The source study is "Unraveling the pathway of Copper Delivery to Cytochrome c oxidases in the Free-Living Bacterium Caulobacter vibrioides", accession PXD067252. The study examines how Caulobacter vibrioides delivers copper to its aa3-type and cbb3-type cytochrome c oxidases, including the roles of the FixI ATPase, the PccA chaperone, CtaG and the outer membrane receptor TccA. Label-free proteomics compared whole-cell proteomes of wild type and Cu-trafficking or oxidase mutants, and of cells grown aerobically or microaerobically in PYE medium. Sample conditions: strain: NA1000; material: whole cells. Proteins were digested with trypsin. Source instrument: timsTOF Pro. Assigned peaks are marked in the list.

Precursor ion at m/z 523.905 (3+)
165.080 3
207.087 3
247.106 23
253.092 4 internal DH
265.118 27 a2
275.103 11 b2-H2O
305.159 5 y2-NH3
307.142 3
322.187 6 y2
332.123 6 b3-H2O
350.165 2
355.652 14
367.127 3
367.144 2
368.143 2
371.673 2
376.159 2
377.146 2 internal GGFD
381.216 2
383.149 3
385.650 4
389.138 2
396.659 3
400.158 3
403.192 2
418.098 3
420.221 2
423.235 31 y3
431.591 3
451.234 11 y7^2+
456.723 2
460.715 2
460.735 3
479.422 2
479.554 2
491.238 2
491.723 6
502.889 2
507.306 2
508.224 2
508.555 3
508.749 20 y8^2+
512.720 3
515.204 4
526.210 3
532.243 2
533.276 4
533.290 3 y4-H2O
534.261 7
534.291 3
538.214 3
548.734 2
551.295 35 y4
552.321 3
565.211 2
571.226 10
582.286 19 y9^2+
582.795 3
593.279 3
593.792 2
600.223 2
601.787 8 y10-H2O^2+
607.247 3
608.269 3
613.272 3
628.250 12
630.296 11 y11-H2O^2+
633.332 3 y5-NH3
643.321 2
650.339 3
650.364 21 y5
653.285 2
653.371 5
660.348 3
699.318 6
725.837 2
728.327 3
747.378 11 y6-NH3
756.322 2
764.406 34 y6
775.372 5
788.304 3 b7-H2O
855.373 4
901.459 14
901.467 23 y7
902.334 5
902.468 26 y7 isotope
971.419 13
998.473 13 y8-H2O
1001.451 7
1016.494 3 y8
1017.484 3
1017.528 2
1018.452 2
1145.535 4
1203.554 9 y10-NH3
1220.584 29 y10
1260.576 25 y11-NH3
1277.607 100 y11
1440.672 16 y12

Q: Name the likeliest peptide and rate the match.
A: EYGGFDHNVQTFR
Match confidence: very strong, 99%
Could also be: -

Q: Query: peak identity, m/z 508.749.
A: The identity of the m/z 508.749 peak is y8^2+: the last 8 residues (DHNVQTFR), charge 2+.